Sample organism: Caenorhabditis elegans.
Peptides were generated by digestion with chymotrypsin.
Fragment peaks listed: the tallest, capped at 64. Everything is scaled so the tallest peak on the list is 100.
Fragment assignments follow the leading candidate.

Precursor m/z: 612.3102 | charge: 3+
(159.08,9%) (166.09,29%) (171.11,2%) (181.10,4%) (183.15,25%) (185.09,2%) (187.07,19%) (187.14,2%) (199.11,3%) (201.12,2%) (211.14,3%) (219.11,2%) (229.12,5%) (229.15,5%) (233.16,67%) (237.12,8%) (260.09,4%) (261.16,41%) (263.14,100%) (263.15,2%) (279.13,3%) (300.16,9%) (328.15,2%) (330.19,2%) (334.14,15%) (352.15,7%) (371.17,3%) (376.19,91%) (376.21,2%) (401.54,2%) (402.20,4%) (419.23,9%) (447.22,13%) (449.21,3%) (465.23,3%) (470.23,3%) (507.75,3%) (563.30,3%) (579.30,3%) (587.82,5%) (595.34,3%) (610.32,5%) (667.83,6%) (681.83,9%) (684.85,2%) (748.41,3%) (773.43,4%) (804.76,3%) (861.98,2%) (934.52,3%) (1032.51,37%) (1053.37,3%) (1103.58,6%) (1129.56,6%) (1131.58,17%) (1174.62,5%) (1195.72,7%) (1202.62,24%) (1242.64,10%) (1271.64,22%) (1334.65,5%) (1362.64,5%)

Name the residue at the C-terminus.
F (phenylalanine).

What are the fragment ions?
- 166.09: y1
- 260.09: int(SGD)
- 263.14: y2
- 371.17: int(C[+57.0215]PI)
- 470.23: int(PLSGD)
- 507.75: b9-H2O++
- 563.30: b4
- 681.83: b12++
- 773.43: b6
- 1032.51: b9
- 1103.58: a10
- 1131.58: b10
- 1174.62: a11
- 1202.62: b11
- 1334.65: a12
- 1362.64: b12

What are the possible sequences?
KRDYPLSGDVAC[+57.0215]PIPF (prob. 99%)

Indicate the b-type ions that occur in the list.
b4, b6, b9, b10, b11 and b12.

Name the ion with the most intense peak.
Peak m/z 263.14 -> y2: the last 2 residues (PF), charge 1+.